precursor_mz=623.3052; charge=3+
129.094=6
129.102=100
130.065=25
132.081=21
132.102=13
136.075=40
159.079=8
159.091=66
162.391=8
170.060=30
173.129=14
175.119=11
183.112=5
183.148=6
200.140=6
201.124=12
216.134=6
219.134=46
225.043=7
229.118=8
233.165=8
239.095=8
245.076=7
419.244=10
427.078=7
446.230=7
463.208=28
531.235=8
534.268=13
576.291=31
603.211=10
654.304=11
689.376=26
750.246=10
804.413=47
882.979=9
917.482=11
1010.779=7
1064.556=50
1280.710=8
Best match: WGTDESKFIDILC[Carbamidomethyl]QR - confident
Modifications: carbamidomethylation on C13
Precursor mass error: +0.2 ppm
Bond coverage: 6 of 14
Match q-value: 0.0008
Source protein: Annexin (LOC106570892, A0A1S3M7G8)
Protein positions: 191-205
Protein's organism: Salmo salar
Precursor neutral mass: 1866.894 Da
Peak labels:
m/z 159.091: imm(W)
m/z 175.119: y1
m/z 463.208: y3
m/z 576.291: y4
m/z 689.376: y5
m/z 917.482: y7
m/z 1064.556: y8

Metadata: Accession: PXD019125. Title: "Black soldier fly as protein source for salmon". Derived from Salmo salar. The sample: material: skin mucus; time: 7 weeks of feeding. The peptides result from digestion with trypsin. Instrument: Q Exactive (fragmentation by HCD).